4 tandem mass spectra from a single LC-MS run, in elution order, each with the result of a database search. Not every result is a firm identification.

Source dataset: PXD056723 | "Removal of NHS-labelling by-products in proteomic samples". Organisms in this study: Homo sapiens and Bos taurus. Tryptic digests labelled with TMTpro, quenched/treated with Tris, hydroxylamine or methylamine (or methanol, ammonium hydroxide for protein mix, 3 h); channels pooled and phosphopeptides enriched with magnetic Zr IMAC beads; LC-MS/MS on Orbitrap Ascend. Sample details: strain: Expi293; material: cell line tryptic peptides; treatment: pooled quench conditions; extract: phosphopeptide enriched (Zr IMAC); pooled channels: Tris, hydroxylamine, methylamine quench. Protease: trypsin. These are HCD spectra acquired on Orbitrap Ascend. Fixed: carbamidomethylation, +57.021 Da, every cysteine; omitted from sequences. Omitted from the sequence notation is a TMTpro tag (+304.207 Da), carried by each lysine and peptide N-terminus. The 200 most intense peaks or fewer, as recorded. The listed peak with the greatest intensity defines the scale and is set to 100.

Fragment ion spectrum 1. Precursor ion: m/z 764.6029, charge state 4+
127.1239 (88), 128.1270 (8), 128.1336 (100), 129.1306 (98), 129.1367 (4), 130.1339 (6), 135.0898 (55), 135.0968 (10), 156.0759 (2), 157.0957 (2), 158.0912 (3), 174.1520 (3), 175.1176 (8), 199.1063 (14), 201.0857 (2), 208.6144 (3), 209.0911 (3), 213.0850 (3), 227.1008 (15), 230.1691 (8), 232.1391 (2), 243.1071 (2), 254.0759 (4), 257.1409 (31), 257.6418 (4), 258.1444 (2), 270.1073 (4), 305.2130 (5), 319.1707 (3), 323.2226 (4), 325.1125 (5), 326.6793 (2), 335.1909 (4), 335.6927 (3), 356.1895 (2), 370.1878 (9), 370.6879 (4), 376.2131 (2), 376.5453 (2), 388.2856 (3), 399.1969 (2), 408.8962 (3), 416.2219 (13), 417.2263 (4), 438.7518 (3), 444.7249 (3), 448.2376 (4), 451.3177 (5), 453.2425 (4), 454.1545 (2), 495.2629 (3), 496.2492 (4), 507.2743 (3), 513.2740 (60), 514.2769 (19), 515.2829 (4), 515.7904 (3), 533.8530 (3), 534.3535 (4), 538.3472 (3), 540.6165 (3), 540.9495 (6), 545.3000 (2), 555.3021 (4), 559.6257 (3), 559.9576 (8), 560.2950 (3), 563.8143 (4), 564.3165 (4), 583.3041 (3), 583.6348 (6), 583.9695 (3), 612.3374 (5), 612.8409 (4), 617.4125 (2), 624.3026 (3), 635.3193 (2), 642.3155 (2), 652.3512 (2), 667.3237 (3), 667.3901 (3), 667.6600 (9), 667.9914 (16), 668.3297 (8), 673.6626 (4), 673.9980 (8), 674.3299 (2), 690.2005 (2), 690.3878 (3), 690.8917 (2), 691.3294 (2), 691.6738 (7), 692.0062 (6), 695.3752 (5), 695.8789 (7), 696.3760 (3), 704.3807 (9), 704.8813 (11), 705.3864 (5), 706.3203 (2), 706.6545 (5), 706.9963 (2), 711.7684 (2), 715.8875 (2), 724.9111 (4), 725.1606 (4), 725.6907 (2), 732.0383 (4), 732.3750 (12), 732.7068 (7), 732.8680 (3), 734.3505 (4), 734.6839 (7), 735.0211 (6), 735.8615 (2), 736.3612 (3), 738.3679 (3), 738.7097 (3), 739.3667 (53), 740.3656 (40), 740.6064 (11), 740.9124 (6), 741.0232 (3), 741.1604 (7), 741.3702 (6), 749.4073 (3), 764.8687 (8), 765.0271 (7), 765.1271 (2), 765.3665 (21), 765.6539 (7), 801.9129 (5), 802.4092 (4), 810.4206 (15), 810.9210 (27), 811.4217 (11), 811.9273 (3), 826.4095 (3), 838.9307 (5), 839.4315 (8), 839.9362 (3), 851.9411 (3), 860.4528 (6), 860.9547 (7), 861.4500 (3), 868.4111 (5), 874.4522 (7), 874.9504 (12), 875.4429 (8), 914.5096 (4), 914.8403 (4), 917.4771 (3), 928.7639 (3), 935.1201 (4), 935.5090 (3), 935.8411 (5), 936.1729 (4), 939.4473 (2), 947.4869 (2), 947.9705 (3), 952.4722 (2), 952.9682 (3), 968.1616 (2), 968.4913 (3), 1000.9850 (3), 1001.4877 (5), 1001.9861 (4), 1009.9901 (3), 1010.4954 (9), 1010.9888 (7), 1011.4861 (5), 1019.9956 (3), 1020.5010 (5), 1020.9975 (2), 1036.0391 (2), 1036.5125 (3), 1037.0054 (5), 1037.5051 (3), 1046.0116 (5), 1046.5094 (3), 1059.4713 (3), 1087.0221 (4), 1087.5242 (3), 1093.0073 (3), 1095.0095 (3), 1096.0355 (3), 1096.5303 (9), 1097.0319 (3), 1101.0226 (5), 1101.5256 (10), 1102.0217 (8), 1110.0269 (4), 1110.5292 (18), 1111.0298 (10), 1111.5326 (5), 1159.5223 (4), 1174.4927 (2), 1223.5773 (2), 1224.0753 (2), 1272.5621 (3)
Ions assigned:
175.1176: y1+
232.1391: y2+
319.1707: y3+
416.2219: y4+
208.6144: y4++
513.2740: y5+
257.1409: y5++
642.3155: y6+
739.3667: y7+
370.1878: y7++
868.4111: y8+
939.4473: y9+
617.4125: b2+
563.8143: b7++
376.2131: b7+++
612.3374: b8++
704.3807: b10++
810.4206: b12++
540.6165: b12+++
838.9307: b13++
559.6257: b13+++
874.4522: b14++
583.3041: b14+++
706.3203: b17+++
158.0912: y1-NH3+
399.1969: y4-NH3+
495.2629: y5-H2O+
496.2492: y5-NH3+
624.3026: y6-H2O+
914.5096: b5-H2O+
555.3021: b7-NH3++
652.3512: b9-NH3++
695.3752: b10-H2O++
801.9129: b12-NH3++
952.4722: b16-H3PO4++
1009.9901: b17-H3PO4++
1110.0269: b19-H3PO4++
199.1063: int(EP-CO)
201.0857: int(AE)
209.0911: int(EP-H2O)
213.0850: int(PD)
227.1008: int(EP)
270.1073: int(PDG)
305.2130: whole tag
127.1239: tag reporter
128.1270: tag reporter
128.1336: tag reporter
129.1306: tag reporter
129.1367: tag reporter
130.1339: tag reporter
257.6418: y5++ isotope
258.1444: y5++ 2nd isotope
370.6879: y7++ isotope
376.5453: b7+++ isotope
417.2263: y4+ isotope
514.2769: y5+ isotope
515.2829: y5+ 2nd isotope
540.9495: b12+++ isotope
564.3165: b7++ isotope
612.8409: b8++ isotope
695.8789: b10-H2O++ isotope
696.3760: b10-H2O++ 2nd isotope
704.8813: b10++ isotope
705.3864: b10++ 2nd isotope
706.6545: b17+++ isotope
740.3656: y7+ isotope
802.4092: b12-NH3++ isotope
810.9210: b12++ isotope
811.4217: b12++ 2nd isotope
811.9273: b12++ 3rd isotope
839.4315: b13++ isotope
839.9362: b13++ 2nd isotope
874.9504: b14++ isotope
952.9682: b16-H3PO4++ isotope
Best match: RREEGPPPPSPDGASS(+79.97)DAEPEPPSGR (confidence 65%) / RREEGPPPPSPDGAS(+79.97)SDAEPEPPSGR (confidence 35%)
The peaks do not settle the modification site.

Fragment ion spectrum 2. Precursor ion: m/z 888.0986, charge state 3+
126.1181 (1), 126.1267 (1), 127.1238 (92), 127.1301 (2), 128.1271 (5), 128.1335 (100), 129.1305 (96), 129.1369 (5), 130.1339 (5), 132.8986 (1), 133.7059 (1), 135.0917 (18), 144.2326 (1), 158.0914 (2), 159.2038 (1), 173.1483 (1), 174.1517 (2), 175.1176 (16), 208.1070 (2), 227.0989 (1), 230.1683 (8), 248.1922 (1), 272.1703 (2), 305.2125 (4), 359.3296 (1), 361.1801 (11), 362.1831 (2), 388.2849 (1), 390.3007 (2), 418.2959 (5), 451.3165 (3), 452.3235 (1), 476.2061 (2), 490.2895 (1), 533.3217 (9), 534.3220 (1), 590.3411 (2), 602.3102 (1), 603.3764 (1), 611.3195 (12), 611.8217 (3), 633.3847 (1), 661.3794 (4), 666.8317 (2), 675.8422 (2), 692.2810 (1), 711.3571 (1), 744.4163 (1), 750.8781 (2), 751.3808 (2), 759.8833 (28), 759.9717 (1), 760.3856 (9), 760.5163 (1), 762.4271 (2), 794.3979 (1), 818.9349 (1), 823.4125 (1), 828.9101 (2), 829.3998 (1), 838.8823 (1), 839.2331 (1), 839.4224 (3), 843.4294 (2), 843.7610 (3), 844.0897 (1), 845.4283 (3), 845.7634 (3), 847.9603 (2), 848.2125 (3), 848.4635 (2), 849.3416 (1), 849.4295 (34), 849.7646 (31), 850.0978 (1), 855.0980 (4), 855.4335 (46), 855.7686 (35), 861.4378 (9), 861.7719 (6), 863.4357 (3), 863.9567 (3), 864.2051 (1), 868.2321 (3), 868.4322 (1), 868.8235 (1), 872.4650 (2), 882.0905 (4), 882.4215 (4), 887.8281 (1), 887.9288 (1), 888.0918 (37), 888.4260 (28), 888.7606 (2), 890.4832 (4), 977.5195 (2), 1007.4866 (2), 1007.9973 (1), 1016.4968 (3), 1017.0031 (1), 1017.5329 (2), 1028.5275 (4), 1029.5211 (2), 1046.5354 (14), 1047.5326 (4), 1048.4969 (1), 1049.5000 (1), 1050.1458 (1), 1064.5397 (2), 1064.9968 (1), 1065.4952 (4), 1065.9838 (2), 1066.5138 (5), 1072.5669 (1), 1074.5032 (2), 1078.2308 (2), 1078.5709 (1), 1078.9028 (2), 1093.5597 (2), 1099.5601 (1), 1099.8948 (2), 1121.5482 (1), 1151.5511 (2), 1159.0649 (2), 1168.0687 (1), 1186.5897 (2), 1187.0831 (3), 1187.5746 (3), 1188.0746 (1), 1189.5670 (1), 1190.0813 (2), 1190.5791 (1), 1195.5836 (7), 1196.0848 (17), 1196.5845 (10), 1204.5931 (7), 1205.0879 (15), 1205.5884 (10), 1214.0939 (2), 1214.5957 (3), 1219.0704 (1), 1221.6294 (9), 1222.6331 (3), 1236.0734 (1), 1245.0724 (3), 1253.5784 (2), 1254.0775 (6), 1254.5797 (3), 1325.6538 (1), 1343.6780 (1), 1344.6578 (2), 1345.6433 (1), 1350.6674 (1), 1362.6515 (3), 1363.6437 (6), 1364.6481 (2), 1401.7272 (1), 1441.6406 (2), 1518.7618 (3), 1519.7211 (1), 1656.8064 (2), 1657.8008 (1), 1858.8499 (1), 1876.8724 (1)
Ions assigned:
175.1176: y1+
361.1801: y3+
476.2061: y4+
692.2810: y6+
1221.6294: y8+
611.3195: y8++
1350.6674: y9+
675.8422: y9++
711.3571: y10++
1518.7618: y11+
759.8833: y11++
418.2959: b1+
533.3217: b2+
590.3411: b3+
661.3794: b4+
762.4271: b5+
890.4832: b6+
977.5195: b7+
1441.6406: b11+
1151.5511: b16++
158.0914: y1-NH3+
602.3102: y8-H2O++
666.8317: y9-H2O++
750.8781: y11-H2O++
794.3979: y12-H3PO4++
1016.4968: y17-H3PO4++
744.4163: b5-H2O+
1046.5354: b8-H3PO4+
1343.6780: b11-H3PO4+
1195.5836: b18-H3PO4++
1236.0734: b18-NH3++
390.3007: a1+
633.3847: a4+
855.4335: parent-H3PO4+++
882.0905: parent-H2O+++
888.0918: parent+++
227.0989: int(EP)
305.2125: whole tag
126.1181: tag reporter
126.1267: tag reporter
127.1238: tag reporter
127.1301: tag reporter
128.1271: tag reporter
128.1335: tag reporter
129.1305: tag reporter
129.1369: tag reporter
130.1339: tag reporter
362.1831: y3+ isotope
534.3220: b2+ isotope
611.8217: y8++ isotope
751.3808: y11-H2O++ isotope
760.3856: y11++ isotope
855.7686: parent-H3PO4+++ isotope
882.4215: parent-H2O+++ isotope
888.4260: parent+++ isotope
888.7606: parent+++ 2nd isotope
1017.0031: y17-H3PO4++ isotope
1047.5326: b8-H3PO4+ isotope
1196.0848: b18-H3PO4++ isotope
1196.5845: b18-H3PO4++ 2nd isotope
1222.6331: y8+ isotope
Best match: IDGATQSS(+79.97)PAEPKSEDADR (confidence 98%)

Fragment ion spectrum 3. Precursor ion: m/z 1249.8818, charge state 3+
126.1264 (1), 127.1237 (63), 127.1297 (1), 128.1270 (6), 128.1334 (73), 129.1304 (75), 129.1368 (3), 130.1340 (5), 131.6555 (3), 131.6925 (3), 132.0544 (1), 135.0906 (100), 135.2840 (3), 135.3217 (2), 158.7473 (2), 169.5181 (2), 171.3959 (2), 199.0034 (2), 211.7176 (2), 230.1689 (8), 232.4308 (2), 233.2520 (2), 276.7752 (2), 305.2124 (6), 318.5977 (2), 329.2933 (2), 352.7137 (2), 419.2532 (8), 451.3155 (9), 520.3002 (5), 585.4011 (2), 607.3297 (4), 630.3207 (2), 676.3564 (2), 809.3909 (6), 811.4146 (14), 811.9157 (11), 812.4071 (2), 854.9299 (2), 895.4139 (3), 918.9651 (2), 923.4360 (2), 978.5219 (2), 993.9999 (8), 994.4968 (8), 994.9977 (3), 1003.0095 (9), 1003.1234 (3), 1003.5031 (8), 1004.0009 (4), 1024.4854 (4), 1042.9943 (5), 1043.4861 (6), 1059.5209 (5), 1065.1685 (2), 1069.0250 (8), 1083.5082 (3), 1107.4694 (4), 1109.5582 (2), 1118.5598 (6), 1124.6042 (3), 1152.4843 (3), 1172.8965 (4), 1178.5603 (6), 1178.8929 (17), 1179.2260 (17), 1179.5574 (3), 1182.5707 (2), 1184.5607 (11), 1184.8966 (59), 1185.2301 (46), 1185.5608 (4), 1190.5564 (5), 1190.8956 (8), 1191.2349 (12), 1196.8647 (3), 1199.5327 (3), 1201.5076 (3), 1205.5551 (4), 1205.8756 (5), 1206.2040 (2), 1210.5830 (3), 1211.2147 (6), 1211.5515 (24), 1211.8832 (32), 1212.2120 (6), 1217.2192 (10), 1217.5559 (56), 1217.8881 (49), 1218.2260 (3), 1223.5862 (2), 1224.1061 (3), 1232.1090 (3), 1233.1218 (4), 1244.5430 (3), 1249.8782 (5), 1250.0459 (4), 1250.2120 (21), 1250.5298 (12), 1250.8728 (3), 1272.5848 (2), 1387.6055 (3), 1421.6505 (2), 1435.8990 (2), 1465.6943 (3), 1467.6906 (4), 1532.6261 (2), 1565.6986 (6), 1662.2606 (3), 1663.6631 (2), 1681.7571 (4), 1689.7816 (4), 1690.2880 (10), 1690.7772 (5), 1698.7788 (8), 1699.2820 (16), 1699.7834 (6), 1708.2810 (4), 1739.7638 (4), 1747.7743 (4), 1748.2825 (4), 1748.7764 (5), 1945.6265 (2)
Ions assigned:
451.3155: y1+
1124.6042: y7+
811.4146: y11++
1042.9943: y15++
419.2532: b1+
520.3002: b2+
607.3297: b3+
809.3909: b5+
923.4360: b6+
1532.6261: b11+
1663.6631: b12+
978.5219: y6-NH3+
993.9999: y15-H3PO4++
1059.5209: y16-H3PO4++
676.3564: b4-H2O+
1107.4694: b8-H3PO4+
1565.6986: b12-H3PO4+
1217.2192: parent-H3PO4+++
1249.8782: parent+++
305.2124: whole tag
126.1264: tag reporter
127.1237: tag reporter
127.1297: tag reporter
128.1270: tag reporter
128.1334: tag reporter
129.1304: tag reporter
129.1368: tag reporter
130.1340: tag reporter
811.9157: y11++ isotope
994.4968: y15-H3PO4++ isotope
994.9977: y15-H3PO4++ 2nd isotope
1250.2120: parent+++ isotope
Best match: NTSSDNS(+79.97)DVEVMPAQS(+79.97)PREDEESSIQK (confidence 90%)

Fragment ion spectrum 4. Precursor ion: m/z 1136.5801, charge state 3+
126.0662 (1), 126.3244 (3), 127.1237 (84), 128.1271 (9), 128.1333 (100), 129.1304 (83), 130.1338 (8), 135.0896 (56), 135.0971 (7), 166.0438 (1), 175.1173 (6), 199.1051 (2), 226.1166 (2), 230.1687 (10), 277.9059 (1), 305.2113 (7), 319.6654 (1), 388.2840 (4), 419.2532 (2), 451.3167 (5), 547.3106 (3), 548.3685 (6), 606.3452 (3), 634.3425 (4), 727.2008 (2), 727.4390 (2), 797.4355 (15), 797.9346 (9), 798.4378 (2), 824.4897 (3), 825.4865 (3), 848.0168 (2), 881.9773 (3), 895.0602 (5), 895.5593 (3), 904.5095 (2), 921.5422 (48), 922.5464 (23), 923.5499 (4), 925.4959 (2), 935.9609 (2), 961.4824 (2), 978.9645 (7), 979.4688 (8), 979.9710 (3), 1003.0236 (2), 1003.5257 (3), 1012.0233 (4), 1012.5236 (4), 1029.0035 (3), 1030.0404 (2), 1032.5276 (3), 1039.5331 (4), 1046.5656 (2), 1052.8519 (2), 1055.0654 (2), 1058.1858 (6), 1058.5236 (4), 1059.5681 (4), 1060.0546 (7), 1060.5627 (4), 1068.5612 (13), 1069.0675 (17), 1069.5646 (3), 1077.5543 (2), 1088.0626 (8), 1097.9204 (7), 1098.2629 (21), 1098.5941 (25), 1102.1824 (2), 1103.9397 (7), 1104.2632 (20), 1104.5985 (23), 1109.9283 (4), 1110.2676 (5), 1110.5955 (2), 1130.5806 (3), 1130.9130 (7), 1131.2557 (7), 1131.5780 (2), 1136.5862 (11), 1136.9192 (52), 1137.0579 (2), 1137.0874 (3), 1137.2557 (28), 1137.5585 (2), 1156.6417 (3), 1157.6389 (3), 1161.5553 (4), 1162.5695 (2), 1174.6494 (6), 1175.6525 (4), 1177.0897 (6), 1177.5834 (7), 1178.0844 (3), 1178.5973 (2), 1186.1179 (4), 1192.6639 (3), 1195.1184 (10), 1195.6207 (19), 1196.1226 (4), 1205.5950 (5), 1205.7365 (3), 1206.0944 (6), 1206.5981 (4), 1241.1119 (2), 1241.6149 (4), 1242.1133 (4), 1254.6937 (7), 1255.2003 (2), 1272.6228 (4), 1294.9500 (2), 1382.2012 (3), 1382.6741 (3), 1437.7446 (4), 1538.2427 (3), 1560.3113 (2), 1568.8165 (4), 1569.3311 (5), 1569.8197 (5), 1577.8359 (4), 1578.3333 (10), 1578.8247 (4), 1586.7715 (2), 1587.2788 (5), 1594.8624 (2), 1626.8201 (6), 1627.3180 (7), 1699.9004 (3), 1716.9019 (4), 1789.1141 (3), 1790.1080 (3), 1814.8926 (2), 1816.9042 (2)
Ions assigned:
175.1173: y1+
727.4390: y6+
824.4897: y7+
921.5422: y8+
1272.6228: y11+
1814.8926: y17+
419.2532: b1+
547.3106: b2+
634.3425: b3+
961.4824: b6+
1032.5276: b7+
1161.5553: b8+
797.4355: b9++
1012.0233: b14++
1068.5612: b15++
904.5095: y8-NH3+
1174.6494: y11-H3PO4+
1716.9019: y17-H3PO4+
1003.0236: b14-H2O++
1059.5681: b15-H2O++
1060.0546: b15-NH3++
1195.1184: b18-H3PO4++
606.3452: a3+
1130.5806: parent-H2O+++
1136.5862: parent+++
305.2113: whole tag
127.1237: tag reporter
128.1271: tag reporter
128.1333: tag reporter
129.1304: tag reporter
130.1338: tag reporter
797.9346: b9++ isotope
798.4378: b9++ 2nd isotope
825.4865: y7+ isotope
922.5464: y8+ isotope
923.5499: y8+ 2nd isotope
1003.5257: b14-H2O++ isotope
1012.5236: b14++ isotope
1060.5627: b15-NH3++ isotope
1069.0675: b15++ isotope
1069.5646: b15++ 2nd isotope
1130.9130: parent-H2O+++ isotope
1131.2557: parent-H2O+++ 2nd isotope
1175.6525: y11-H3PO4+ isotope
1195.6207: b18-H3PO4++ isotope
1196.1226: b18-H3PO4++ 2nd isotope
Best match: NQSPTEAEKPASSSLPSS(+79.97)PPPQLLTR (confidence 90%) / NQSPTEAEKPASSSLPS(+79.97)SPPPQLLTR (confidence 5%)
The peaks do not settle the modification site.